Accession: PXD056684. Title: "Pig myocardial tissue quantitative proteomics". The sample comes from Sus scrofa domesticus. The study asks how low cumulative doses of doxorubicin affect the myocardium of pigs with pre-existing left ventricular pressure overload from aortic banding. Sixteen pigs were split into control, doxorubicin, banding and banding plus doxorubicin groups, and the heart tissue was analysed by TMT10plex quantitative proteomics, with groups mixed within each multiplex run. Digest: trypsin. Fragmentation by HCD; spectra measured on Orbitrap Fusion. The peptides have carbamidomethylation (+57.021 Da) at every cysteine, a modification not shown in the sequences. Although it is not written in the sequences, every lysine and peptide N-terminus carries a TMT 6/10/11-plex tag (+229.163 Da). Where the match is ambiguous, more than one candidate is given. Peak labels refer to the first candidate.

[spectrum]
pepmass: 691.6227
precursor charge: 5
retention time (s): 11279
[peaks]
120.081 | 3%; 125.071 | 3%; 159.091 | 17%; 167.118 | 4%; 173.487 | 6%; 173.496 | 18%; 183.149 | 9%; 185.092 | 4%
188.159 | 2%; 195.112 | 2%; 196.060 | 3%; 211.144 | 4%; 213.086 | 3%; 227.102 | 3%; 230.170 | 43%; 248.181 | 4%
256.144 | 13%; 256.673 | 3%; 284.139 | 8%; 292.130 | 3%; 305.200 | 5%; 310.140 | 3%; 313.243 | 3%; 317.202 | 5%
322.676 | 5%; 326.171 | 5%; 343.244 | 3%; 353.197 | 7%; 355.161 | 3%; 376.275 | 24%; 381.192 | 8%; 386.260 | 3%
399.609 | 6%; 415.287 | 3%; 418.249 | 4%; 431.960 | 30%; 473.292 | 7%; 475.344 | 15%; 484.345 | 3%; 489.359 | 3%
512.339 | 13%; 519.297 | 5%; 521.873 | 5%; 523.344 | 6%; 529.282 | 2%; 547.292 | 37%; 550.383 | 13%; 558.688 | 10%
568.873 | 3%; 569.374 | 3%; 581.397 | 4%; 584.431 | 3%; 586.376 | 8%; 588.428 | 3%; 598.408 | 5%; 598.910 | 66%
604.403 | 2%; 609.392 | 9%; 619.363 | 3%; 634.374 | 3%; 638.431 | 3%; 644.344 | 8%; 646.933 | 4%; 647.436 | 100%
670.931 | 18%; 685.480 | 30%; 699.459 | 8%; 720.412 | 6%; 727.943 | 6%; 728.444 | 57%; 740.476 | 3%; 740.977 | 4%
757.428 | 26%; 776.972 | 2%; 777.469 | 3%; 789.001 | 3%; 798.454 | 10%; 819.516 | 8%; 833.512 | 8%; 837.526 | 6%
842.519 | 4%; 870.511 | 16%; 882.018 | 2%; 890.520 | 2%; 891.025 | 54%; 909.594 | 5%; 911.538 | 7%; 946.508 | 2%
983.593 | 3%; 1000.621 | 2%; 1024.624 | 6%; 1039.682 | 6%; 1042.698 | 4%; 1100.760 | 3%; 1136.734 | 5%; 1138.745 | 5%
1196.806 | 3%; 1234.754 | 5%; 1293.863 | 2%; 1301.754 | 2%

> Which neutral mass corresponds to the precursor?
A neutral mass of 3453.077 Da follows from (m/z − 1.00728) × 5.

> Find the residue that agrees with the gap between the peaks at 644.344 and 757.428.
Peak-to-peak difference 113.084; matches leucine or isoleucine (L/I), residue mass 113.084.

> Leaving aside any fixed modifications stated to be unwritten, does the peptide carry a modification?
No modifications to list.

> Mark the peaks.
647.44 -> y8^2; 598.91 -> y7^2; 728.44 -> b9^2; 891.03 -> b12^2; 230.17 -> intact tag; 547.29 -> b3; 431.96 -> y8^3; 685.48 -> y4; 757.43 -> b5; 376.28 -> y1; 670.93 -> b8^2; 159.09 -> imm. W; 870.51 -> b6; 475.34 -> y2; 550.38 -> y6^2; 256.14 -> int(PW-CO); 512.34 -> int(PGK); 558.69 -> y11^3; 183.15 -> int(PI-CO); 609.39 -> int(PPGK); 381.19 -> int(PPW); 833.51 -> b11^2; 699.46 -> int(LIKD); 644.34 -> b4; 586.38 -> int(IKD); 284.14 -> int(PW); 473.29 -> int(KD); 837.53 -> y11^2; 399.61 -> y7^3; 326.17 -> int(DPI); 909.59 -> int(PILIKD); 521.87 -> y5^2; 519.30 -> a3; 317.20 -> b1; 185.09 -> int(DP-CO); 418.25 -> b2; 740.98 -> y9^2+i; 842.52 -> a6; 167.12 -> int(PP-CO); 211.14 -> int(PI); 983.59 -> b7; 777.47 -> b10^2+i; 740.48 -> y9^2; 588.43 -> y3; 213.09 -> int(DP); 343.24 -> y4^2; 1196.81 -> y7; 584.43 -> int(LIK); 415.29 -> int(GK); 789.00 -> y10^2; 227.10 -> int(EP); 310.14 -> int(DPP); 776.97 -> b10^2; 195.11 -> int(PP); 882.02 -> b12-H2O^2; 529.28 -> b3-H2O; 1293.86 -> y8

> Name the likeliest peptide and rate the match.
STEPILIKDPIDPPWPPGKPIVK - 0.99

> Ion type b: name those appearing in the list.
b1, b2, b3, b4, b5, b6, b7, b8, b9, b10, b11 and b12.

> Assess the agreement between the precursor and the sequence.
The computed m/z is 691.6237; the error is therefore -1.5 ppm.

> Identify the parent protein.
Titin (A0A480SN35), residues 8746 to 8768; the same sequence is also encoded elsewhere (other genes: 16).

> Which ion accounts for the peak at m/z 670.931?
m/z 670.931 corresponds to b8^2, i.e. the first 8 residues (STEPILIK), charge 2+.